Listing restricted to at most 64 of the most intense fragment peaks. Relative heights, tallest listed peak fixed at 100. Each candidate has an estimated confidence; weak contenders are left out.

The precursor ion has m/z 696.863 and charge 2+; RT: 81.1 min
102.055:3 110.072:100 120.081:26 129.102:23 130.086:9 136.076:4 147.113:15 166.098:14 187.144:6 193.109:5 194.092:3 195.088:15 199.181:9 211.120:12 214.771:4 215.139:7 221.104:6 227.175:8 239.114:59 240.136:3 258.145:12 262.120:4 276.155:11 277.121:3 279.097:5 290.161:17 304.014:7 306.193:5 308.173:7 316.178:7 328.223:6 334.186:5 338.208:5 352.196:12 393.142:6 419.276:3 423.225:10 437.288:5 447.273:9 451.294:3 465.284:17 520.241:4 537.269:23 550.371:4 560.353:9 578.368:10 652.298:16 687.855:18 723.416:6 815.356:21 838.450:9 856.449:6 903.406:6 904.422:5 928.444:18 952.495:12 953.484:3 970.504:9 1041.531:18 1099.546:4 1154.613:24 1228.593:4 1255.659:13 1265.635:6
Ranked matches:
1) HTLLIYDNFEK: 0.99
PTMs: none
Molecular formula: C65H97N15O19
Monoisotopic mass: 1391.7085 Da
Matched intensity: 84%
Bond coverage: 10 of 10
Protein match: Aconitate hydratase B (acnB, A0AAI8QH17)
Neutral mass: 1391.711 Da
Order not fixed by the main ion series: none
Assignments: imm. E (102.06) | imm. H (110.07) | imm. F (120.08) | y1-H2O (129.10) | y1-NH3 (130.09) | imm. Y (136.08) | y1 (147.11) | internal TL-CO (187.14) | internal LL-CO (199.18) | a2 (211.12) | internal TL (215.14) | b2-H2O (221.10) | internal LL (227.18) | b2 (239.11) | y2-H2O (258.15) | internal NF (262.12) | y2 (276.16) | internal FE (277.12) | internal YD (279.10) | internal TLL (328.22) | b3-H2O (334.19) | b3 (352.20) | internal YDN (393.14) | y3 (423.23) | a4 (437.29) | b4-H2O (447.27) | b4 (465.28) | y4-NH3 (520.24) | y4 (537.27) | a5 (550.37) | b5-H2O (560.35) | b5 (578.37) | y5 (652.30) | precursor-H2O²⁺ (687.86) | b6-H2O (723.42) | y6 (815.36) | b7-H2O (838.45) | b7 (856.45) | y7 (928.44) | b8-H2O (952.50) | b8-NH3 (953.48) | b8 (970.50) | y8 (1041.53) | y9 (1154.61) | b10-H2O (1228.59) | y10 (1255.66)

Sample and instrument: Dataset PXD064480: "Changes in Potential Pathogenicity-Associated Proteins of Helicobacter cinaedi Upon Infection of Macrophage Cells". The biological material was derived from Helicobacter cinaedi CCUG 18818 = ATCC BAA-847. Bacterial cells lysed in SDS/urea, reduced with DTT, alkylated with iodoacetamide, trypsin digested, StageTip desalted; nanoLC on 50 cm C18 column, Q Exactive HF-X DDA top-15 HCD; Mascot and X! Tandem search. Enzyme: trypsin.